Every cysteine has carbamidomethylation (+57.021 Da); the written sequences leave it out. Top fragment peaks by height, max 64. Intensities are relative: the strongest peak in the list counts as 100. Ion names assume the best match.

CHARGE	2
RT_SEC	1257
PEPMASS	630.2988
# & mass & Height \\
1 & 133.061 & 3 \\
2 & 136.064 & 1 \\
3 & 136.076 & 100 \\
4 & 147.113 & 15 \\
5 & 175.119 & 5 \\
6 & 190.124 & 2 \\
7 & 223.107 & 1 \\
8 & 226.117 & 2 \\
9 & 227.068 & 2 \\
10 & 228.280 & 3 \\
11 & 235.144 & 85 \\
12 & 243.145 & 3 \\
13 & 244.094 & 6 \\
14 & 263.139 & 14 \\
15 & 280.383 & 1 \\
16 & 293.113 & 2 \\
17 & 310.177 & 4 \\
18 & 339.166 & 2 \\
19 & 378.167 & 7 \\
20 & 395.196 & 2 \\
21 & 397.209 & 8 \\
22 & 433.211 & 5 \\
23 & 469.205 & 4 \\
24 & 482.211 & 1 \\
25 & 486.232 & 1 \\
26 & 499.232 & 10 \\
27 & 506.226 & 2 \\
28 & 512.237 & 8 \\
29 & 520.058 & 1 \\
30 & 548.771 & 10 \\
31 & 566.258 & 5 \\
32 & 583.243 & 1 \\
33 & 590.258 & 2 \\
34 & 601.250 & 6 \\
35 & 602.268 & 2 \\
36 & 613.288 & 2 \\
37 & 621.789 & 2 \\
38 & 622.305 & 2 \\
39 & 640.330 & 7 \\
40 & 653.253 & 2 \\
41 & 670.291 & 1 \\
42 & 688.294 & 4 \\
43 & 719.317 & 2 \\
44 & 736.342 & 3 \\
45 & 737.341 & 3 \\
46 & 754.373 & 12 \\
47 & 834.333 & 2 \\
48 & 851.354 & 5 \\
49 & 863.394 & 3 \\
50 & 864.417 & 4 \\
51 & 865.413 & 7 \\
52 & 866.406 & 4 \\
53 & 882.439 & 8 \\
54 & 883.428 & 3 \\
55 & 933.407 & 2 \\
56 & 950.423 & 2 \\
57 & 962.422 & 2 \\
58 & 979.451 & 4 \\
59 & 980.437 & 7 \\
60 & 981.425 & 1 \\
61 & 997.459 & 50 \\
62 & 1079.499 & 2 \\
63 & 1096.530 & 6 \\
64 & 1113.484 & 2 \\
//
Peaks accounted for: y(1) 147.113, y(2) 310.177, y(3) 397.209, y(4) 512.237, y(5) 640.330, y(6) 754.373, y(7) 882.439, y(8) 997.459, y(8)++ 499.232, y(9) 1096.530, y(9)++ 548.771, b(2) 263.139, b(3) 378.167, b(4) 506.226, b(7) 863.394, b(8) 950.423, b(9) 1113.484, y(6)-NH3 737.341, y(7)-H2O 864.417, y(7)-NH3 865.413, y(7)-NH3++ 433.211, y(8)-H2O 979.451, y(8)-NH3 980.437, y(9)-NH3 1079.499, a(2) 235.144, precursor-NH3++ 621.789, internal NK 243.145, internal DQ 244.094, internal DQNK 486.232, Y immonium 136.076
Assignment: YVDQNKDSYK
Conf.: very strong
Calculated mass: 1258.5830 Da; Cleavages seen: 9 of 9; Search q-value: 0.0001; Source protein: Peptidase M20 dimerisation domain-containing protein (A0A8R2APB7); Residues: 60-69; Species: Bombyx mori; Measured neutral mass: 1258.583 Da; Residues the ladder does not order: none

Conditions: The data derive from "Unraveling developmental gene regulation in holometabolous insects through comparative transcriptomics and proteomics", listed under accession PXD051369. The sample under study is from Bombyx mori. The sample: material: whole animal; time: egg, freshly laid (white); stage: egg. Digested with trypsin. Mass spectrometer: Orbitrap Exploris 480. Fragmentation method: HCD.